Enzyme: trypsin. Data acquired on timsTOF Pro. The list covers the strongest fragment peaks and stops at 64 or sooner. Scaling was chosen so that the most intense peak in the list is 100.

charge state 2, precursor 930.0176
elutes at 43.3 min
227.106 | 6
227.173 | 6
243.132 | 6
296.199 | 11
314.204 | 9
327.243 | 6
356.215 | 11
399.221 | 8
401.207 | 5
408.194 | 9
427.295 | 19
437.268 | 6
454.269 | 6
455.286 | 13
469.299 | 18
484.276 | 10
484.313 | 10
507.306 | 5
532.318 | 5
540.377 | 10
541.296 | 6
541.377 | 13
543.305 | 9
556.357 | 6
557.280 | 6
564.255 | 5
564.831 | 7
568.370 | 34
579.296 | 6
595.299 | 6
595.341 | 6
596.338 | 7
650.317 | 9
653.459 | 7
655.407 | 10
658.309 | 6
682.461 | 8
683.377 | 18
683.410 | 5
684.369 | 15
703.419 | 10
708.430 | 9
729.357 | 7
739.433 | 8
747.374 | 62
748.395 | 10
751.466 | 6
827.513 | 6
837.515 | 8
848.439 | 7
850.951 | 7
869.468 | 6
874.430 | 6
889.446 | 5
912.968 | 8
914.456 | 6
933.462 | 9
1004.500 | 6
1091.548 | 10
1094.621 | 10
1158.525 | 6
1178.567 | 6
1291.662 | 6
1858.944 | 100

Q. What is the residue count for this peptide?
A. It contains 18 residues.

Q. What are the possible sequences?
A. ILEVLLSSASVPEIM[+15.9949]GGK
ID confidence: almost certain

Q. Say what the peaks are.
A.
- y4, 408.194
- y6, 650.317
- y7, 747.374
- y9, 933.462
- y10, 1004.500
- y11, 1091.548
- y12, 1178.567
- y13, 1291.662
- b2, 227.173
- b3, 356.215
- b4, 455.286
- b5, 568.370
- y7-CH4SO, 683.377
- y7-H2O, 729.357
- y9-CH4SO, 869.468
- b4-H2O, 437.268
- b8-H2O, 837.515
- a5, 540.377

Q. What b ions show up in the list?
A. b2, b3, b4 and b5.